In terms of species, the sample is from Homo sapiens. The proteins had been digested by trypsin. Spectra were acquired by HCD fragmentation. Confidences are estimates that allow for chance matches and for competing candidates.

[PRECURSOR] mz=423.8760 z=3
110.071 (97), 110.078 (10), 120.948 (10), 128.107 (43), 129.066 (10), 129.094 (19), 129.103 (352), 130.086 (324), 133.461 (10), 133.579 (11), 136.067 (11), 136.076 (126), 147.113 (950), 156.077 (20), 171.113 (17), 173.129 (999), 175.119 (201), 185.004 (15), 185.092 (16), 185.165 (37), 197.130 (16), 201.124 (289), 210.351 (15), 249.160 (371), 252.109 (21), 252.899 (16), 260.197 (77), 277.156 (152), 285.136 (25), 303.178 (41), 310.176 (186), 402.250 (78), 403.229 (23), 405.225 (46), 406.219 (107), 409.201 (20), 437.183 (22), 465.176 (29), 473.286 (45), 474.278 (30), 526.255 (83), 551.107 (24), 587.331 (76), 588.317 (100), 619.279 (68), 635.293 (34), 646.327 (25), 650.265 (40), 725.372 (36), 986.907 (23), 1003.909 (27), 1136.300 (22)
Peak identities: a(2) 173.129, b(2) 201.124, y(1) 175.119, y(5) 588.317, immonium H 110.071, y(9)-H2O++ 526.255, y(3) 402.250, y(4) 473.286, y(2) 303.178, y(6) 725.372
Peptide: TVQTDHN[Deamidated]AVQR (prob. 0.90) or TVQ[Deamidated]TDHNAVQR (prob. 0.05)
Elemental formula: C51H84N18O20
Precursor error: -3.7 ppm
Explained intensity: 36%
Cleavages seen: 7 of 10
Organism: Homo sapiens
Observed mass: 1268.606 Da